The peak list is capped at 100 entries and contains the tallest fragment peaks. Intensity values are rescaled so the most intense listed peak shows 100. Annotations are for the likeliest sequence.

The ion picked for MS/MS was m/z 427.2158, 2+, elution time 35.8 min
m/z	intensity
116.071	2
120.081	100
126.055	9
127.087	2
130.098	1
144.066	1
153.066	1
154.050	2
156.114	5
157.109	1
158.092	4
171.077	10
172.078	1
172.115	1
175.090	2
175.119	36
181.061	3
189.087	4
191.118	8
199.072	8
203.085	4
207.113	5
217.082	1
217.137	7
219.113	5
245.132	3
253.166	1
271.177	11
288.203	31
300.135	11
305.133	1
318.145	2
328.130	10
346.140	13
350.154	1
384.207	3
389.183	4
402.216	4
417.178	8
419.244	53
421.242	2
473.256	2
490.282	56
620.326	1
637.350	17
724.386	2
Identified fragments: y(1) +R 175.119 | y(2) +I 288.203 | y(3) +M 419.244 | y(4) +A 490.282 | y(5) +F 637.350 | y(6) +S 724.386 | b(2) +ES 217.082 | y(1)-18 157.109 | y(1)-17 158.092 | y(2)-17 271.177 | y(3)-17 402.216 | y(4)-17 473.256 | y(5)-17 620.326 | b(2)-18 199.072 | b(3)-18 346.140 | b(4)-18 417.178 | a(2) 189.087 | int. AM-28 175.090 | int. FA-28 191.118 | int. AM 203.085 | int. MI-28 217.137 | int. FA 219.113 | int. MI 245.132 | int. FAM 350.154 | imm F 120.081
Call: ESFAMIR (confidence 99%)
Modifications: none
Monoisotopic mass: 852.4164 Da
Precursor mass error: +0.8 ppm
Bonds covered: 6 of 6
Source protein: Succinyl-CoA:3-ketoacid coenzyme A transferase 1, mitochondrial (OXCT1, P55809)
Neutral mass: 852.417 Da

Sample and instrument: Taxon: Homo sapiens. The fragmentation method was HCD.